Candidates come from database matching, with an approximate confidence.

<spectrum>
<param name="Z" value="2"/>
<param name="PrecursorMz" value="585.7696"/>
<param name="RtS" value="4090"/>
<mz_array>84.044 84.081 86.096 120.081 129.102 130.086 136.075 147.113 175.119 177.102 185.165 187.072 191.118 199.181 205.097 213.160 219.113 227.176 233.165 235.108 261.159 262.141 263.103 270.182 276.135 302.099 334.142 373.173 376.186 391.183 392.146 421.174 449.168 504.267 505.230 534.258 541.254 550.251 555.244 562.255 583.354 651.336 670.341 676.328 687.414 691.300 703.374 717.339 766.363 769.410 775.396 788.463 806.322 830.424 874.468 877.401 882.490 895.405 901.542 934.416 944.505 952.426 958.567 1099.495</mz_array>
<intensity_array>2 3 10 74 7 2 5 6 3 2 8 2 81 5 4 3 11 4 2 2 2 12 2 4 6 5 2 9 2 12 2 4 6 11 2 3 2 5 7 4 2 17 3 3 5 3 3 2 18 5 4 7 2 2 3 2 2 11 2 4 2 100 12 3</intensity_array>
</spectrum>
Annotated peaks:
* 147.113 = y1
* 262.141 = y2
* 391.183 = y3
* 504.267 = y4
* 651.336 = y5
* 766.363 = y6
* 895.405 = y7
* 952.426 = y8
* 1099.495 = y9
* 550.251 = y9(2+)
* 219.113 = b2
* 276.135 = b3
* 129.102 = y1-18
* 130.086 = y1-17
* 373.173 = y3-18
* 877.401 = y7-18
* 934.416 = y8-18
* 191.118 = a2
* 177.102 = internal FG-28
* 187.072 = internal GE
* 205.097 = internal FG
* 233.165 = internal FL-28
* 235.108 = internal DF-28
* 261.159 = internal FL
* 263.103 = internal DF
* 302.099 = internal GED
* 334.142 = internal FGE
* 376.186 = internal DFL
* 392.146 = internal EDF
* 449.168 = internal FGED
* 505.230 = internal EDFL
* 84.044 = immonium E-18
* 84.081 = immonium K-17
* 86.096 = immonium L/I
* 120.081 = immonium F
Ranked matches: {"AFGEDFLEDK": 0.99}
PTMs: none | Formula: C53H75N11O19 | Matched intensity: 80% | Backbone bonds with an ion: 9 of 9 | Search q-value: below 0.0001 | Observed mass: 1169.525 Da | Order not fixed by the main ion series: none

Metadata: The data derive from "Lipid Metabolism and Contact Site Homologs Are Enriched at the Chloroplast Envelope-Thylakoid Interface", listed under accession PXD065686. The sample material stems from Lathyrus oleraceus. Sample conditions: material: chloroplast membrane fraction; extract: sucrose gradient membrane fraction, in-gel tryptic digest. Enzyme: trypsin. Spectrometer: Orbitrap Eclipse.